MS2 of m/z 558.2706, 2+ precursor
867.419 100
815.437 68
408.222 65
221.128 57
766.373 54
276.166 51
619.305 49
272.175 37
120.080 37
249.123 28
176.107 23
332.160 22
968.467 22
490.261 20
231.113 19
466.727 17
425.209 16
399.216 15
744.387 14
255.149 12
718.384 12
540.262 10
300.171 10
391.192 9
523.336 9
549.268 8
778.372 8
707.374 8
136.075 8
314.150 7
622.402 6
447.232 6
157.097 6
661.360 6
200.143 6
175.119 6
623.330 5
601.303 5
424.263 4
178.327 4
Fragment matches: 175.119 is y1 | 276.166 is y2 | 391.192 is y3 | 490.261 is y4 | 619.305 is y5 | 766.373 is y6 | 867.419 is y7 | 968.467 is y8 | 249.123 is b2 | 425.209 is y7-H2O 2+ | 231.113 is b2-H2O | 332.160 is b3-H2O | 221.128 is a2 | 549.268 is parent-H2O 2+ | 120.080 is immonium F
Best hit: FTTFEVDTR
Reliability: very strong
Mods: none | Theoretical neutral mass: 1114.5295 Da | Intensity explained: 57% | Bond coverage: 8 of 8 | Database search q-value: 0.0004 | Stretches of unproven order: none
Probably mixed in: WLPGTISNAR (2+, m/z 557.80): 300.171 is b2 | 447.232 is y4 | 661.360 is y6 | 718.384 is y7 | 815.437 is y8

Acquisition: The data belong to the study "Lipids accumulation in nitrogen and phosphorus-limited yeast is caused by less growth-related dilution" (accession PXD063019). The study's record names Yarrowia lipolytica and Rhodotorula toruloides. Sample details: strain: IFO0880; material: cells; method: label-free data-dependent acquisition, Orbitrap Fusion Lumos. The digestion used trypsin. Frag. method: HCD.